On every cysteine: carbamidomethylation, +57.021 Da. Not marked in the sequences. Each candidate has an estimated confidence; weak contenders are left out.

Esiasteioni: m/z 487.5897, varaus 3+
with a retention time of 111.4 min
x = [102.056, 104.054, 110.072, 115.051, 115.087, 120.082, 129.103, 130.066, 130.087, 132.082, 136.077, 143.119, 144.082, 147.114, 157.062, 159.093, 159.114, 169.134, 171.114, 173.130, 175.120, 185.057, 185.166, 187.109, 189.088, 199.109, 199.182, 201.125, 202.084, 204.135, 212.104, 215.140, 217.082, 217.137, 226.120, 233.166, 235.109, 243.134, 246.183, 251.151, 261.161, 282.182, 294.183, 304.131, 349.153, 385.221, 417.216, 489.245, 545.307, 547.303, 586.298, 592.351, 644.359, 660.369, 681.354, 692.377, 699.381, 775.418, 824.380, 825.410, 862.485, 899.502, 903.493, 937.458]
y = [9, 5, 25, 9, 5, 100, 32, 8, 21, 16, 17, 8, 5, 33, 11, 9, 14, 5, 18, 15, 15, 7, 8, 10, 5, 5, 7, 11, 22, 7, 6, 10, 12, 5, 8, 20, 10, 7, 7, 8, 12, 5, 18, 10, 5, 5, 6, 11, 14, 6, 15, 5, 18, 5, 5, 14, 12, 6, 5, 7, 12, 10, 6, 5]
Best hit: VSELEHDLLMFK [90%]
Elemental formula: C66H105N15O20S; Calculated mass: 1459.7381 Da; Precursor mass error: +6.3 ppm; Bond coverage: 3 of 11; Protein match: Sla2p (SLA2, A0A1D8PRF5); Protein positions: 386-397; Species: Candida albicans; Precursor neutral mass: 1459.747 Da
Marked peaks: y1 = 147.114; y2 = 294.183; b2 = 187.109; y1-H2O = 129.103; y1-NH3 = 130.087; a2 = 159.114; immonium E = 102.056; immonium M = 104.054; immonium H = 110.072; immonium F = 120.082

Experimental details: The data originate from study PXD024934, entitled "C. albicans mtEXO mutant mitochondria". The sample derives from Candida albicans. Experimental condition: material: isolated mitochondria; extract: FASP trypsin digest. Proteins were subjected to digestion with trypsin. Acquisition details: instrument LTQ Orbitrap Elite, fragmentation HCD.